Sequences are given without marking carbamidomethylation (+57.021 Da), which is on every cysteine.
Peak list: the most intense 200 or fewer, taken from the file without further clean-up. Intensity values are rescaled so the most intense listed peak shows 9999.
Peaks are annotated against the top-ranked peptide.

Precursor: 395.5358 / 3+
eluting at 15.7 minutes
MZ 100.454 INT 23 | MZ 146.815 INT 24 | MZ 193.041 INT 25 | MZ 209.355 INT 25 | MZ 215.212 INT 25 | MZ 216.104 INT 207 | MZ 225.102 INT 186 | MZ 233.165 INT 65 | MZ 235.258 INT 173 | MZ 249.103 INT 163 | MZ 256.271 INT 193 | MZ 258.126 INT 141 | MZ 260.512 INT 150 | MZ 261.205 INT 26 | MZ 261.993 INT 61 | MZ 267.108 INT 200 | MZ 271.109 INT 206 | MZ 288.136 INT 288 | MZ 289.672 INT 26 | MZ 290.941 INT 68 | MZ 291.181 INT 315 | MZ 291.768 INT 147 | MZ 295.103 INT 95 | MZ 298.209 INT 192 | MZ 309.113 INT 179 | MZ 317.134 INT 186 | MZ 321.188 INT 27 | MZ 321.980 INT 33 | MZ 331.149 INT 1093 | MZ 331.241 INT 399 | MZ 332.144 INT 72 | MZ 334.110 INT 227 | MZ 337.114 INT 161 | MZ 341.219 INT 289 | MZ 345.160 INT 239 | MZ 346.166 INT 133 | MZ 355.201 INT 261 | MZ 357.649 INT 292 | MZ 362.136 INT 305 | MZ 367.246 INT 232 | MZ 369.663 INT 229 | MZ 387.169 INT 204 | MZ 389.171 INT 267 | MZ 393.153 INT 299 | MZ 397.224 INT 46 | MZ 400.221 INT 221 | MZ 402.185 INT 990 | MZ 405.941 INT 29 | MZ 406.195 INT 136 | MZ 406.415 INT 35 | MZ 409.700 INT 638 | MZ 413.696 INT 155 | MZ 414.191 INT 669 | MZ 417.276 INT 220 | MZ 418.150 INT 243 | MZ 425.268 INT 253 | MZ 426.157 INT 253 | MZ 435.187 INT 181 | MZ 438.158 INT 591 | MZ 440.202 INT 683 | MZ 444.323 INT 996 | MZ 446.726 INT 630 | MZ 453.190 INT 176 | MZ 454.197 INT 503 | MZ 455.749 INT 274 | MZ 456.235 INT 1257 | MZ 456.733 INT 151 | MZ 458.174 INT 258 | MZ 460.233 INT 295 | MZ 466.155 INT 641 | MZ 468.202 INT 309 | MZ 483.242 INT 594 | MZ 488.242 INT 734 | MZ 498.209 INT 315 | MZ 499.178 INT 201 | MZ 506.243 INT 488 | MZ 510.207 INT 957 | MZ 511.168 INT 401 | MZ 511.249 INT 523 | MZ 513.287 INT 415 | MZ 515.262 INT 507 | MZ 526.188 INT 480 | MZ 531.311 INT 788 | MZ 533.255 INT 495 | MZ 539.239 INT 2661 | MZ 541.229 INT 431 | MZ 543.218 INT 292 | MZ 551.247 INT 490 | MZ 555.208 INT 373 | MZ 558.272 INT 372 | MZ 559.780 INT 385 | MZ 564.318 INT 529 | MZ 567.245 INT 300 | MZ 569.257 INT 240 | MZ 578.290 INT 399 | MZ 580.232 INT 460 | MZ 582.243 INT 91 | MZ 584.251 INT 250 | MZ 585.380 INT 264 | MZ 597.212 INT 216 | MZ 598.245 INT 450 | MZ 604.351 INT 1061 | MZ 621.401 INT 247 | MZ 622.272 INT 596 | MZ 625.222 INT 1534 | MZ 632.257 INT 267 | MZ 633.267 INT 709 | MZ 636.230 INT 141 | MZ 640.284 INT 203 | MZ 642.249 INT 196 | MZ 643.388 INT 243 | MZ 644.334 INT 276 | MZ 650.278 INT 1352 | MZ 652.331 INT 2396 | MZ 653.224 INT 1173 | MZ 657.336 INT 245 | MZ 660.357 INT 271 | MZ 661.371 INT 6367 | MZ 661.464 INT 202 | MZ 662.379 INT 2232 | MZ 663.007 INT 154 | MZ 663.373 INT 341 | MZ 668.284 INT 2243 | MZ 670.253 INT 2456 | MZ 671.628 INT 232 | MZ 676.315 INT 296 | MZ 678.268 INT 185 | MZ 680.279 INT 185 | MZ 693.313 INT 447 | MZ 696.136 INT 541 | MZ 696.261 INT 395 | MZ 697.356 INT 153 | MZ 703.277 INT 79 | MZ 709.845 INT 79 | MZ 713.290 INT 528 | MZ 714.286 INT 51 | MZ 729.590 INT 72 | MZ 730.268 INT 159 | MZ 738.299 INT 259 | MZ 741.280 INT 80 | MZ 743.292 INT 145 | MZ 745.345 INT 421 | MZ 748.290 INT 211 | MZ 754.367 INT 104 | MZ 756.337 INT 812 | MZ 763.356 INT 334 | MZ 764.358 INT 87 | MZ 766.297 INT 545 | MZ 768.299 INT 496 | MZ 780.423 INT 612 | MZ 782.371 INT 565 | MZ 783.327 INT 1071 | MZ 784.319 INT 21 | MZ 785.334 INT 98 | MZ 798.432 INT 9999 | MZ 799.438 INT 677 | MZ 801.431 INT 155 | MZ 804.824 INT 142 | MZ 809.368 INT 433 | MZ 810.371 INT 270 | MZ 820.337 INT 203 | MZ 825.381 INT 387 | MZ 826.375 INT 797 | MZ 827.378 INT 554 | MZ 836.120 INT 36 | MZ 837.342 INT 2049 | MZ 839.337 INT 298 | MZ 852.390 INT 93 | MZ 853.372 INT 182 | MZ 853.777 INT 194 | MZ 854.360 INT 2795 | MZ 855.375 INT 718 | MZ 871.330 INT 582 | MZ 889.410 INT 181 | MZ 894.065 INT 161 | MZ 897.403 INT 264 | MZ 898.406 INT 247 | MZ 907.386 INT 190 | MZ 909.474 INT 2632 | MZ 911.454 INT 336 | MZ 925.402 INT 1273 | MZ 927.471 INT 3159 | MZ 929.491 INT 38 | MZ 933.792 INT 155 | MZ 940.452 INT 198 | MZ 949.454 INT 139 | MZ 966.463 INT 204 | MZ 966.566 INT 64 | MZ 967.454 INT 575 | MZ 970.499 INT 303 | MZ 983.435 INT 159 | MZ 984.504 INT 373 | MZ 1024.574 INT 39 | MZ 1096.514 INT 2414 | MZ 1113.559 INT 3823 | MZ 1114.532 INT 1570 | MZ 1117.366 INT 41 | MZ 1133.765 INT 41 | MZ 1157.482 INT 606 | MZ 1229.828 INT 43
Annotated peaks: y3 +ALK = 331.24, y4 +L = 444.32, y5 +C = 604.35, y6 +G = 661.37, y7 +H = 798.43, y8 +E = 927.47, y9 +W = 1113.56, b2 +AW = 258.13, b3 +E = 387.17, b6 +HGC = 741.28, b7 +L = 854.36, b8 +A = 925.40, y6-NH3 = 644.33, y8-H2O = 909.47, y9-NH3 = 1096.51, b6-H2O++ = 362.14, b8-H2O = 907.39, b8-H2O++ = 454.20, a6 = 713.29, a7 = 826.38, a8 = 897.40, int. CLA = 345.16, int. GCLA = 402.19, int. WEH = 453.19, int. HGCL = 468.20, y6 M+1 = 662.38, y7 M+1 = 799.44, a7 M+1 = 827.38, a8 M+1 = 898.41
Potential peptides:
#1 AWEHGCLALK (very high, 99%)
PTMs: only the fixed ones | Calculated mass: 1183.5808 Da | Error: +4.0 ppm | Share of listed intensity explained: 40% | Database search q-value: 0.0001 | Neutral mass: 1183.586 Da

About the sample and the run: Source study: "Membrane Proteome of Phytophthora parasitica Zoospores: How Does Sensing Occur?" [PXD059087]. The sample originates from Phytophthora nicotianae. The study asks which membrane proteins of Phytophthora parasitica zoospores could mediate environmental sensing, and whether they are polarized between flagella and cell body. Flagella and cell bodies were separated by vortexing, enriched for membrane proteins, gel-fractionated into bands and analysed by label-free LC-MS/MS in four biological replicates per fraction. Flagella and cell bodies separated, membrane proteins enriched (Mem-PER kit), SDS-PAGE gel bands trypsin-digested, C18 desalted; nanoElute C18 Aurora column, timsTOF Pro, positive DDA-PASEF, PEAKS label-free quantification. Recorded for this sample: material: zoospore flagella membrane fraction; time: zoospore stage; medium: V8 liquid medium, then 2% water agar for 7 days, zoospores released in water; extract: membrane-enriched (Mem-PER), SDS-PAGE gel band in-gel tryptic digest. The enzyme used for digestion was trypsin. Note that the instrument was timsTOF Pro.